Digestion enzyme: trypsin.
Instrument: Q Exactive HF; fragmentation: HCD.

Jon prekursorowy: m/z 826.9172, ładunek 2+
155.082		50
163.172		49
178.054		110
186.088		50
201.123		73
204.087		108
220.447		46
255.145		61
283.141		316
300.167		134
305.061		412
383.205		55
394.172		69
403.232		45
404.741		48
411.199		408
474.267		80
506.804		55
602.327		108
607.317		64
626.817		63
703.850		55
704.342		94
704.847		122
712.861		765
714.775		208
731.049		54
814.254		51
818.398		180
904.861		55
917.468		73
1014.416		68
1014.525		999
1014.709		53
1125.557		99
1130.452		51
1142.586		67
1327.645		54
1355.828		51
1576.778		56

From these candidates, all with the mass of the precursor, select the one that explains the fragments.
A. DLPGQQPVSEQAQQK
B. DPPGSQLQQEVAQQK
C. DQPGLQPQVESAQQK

Which one? A, DLPGQQPVSEQAQQK. b and y ions matched: 9 for A, 2 for B and 5 for C.

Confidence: 0.99
Marked peaks: 155.082: internal-PG; 186.088: internal-GQ; 201.123: a2; 283.141: internal-PGQ; 403.232: y3; 411.199: internal-PGQQ; 474.267: y4; 602.327: y5; 607.317: internal-PGQQPV; 626.817: y11-H2O^2; 703.850: y13-H2O^2; 704.342: y13-NH3^2; 704.847: y13-NH3^2 M+1; 712.861: y13^2; 818.398: y7; 917.468: y8; 1014.525: y9; 1125.557: y10-NH3; 1142.586: y10; 1327.645: y12